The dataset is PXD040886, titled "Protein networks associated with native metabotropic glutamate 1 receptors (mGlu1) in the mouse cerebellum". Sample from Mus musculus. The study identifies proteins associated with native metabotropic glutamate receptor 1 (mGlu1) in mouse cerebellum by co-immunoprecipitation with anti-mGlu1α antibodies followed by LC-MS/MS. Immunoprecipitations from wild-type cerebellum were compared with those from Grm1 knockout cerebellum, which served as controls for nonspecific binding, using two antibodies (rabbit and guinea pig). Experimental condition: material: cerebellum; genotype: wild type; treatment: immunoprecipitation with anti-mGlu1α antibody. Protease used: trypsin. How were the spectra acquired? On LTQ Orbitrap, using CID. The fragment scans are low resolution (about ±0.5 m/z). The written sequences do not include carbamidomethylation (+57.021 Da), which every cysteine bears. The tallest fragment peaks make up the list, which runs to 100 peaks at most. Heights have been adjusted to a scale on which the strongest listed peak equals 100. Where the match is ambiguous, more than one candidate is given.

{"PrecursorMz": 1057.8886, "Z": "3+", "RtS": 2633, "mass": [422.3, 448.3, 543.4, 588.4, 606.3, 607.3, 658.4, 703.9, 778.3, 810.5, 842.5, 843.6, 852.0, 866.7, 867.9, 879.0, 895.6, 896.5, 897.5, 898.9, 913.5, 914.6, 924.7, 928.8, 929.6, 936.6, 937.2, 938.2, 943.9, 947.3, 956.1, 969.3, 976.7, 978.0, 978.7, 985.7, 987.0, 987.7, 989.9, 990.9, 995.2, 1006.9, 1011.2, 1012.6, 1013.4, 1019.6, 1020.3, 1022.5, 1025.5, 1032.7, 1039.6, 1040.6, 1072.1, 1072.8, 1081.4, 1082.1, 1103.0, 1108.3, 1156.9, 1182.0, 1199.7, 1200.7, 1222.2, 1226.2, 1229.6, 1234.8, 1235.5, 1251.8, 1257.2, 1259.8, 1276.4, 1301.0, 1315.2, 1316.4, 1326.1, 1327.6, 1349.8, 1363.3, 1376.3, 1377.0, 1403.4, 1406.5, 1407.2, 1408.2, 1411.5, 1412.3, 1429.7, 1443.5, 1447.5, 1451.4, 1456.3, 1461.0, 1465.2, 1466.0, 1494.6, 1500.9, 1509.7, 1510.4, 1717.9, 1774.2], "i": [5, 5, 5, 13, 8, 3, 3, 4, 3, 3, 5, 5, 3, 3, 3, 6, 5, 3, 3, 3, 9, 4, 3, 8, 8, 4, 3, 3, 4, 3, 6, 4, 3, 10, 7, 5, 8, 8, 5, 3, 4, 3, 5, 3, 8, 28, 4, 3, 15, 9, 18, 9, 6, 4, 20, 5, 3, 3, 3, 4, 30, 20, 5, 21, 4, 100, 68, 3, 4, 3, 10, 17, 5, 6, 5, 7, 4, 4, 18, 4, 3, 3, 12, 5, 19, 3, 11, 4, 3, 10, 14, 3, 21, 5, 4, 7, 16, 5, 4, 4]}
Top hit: GPPVATT(ph)PPLPPHLSAEETPLFLADSVIPK
Confidence: 70%
Alternative assignments: GPPVATTPPLPPHLS(ph)AEETPLFLADSVIPK, probability 20%; GPPVAT(ph)TPPLPPHLSAEETPLFLADSVIPK, probability 5%
Species: Mus musculus; Measured neutral mass: 3170.644 Da
Assigned peaks (first sequence):
422.3: b5
543.4: y5
606.3: b7-H3PO4
607.3: b7-H3PO4 iso1
658.4: y6
842.5: y8
913.5: b10-H3PO4
914.6: b10-H3PO4 iso1
936.6: b18 2+
978.0: b19-H2O 2+
987.0: b19 2+ or b20-H3PO4 2+
1025.5: prec-H3PO4 3+
1032.7: y19 2+
1081.4: y20 2+
1199.7: y11
1200.7: y11 iso1
1222.2: b23 2+
1234.8: y23 2+
1276.4: y24-H3PO4 2+
1315.2: b25 2+
1411.5: y26 2+
1429.7: y13
1465.2: b28 2+
1509.7: y28 2+